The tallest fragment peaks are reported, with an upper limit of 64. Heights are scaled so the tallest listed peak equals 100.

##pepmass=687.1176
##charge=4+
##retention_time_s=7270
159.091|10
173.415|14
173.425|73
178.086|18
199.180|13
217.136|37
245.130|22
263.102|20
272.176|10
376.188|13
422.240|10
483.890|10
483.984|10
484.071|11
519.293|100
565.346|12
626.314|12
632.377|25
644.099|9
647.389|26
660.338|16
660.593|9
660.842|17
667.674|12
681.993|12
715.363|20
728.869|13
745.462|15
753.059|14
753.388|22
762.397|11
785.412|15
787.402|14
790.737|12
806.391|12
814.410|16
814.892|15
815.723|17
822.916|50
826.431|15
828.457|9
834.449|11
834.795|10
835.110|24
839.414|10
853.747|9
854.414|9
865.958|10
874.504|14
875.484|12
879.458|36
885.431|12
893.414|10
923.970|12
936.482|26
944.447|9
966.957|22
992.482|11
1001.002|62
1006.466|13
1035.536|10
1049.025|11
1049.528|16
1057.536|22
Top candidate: KMILSETVEQREEALNELIPFQK
Confidence: fairly confident, 90%
Next best: nothing close
PTMs: none
Precursor mass error: -0.2 ppm
Residues whose order the peaks leave open: K1-E13, F21-K23
Marked peaks:
mz,ion
519.293,y4
1001.002,b17^2+
822.916,b14^2+
879.458,b15^2+
936.482,b16^2+
632.377,y5
1057.536,b18^2+
1049.528,b18-NH3^2+ isotope
814.410,b14-NH3^2+
745.462,y6
787.402,b13^2+
874.504,y7
667.674,b17^3+
1049.025,b18-NH3^2+
992.482,b17-NH3^2+
422.240,y3

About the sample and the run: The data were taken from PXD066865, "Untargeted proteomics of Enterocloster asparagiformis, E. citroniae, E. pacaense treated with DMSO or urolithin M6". Sample details: material: cell lysate; treatment: vehicle (DMSO); time: 4 h. enzyme=trypsin. The instrument was Orbitrap Fusion.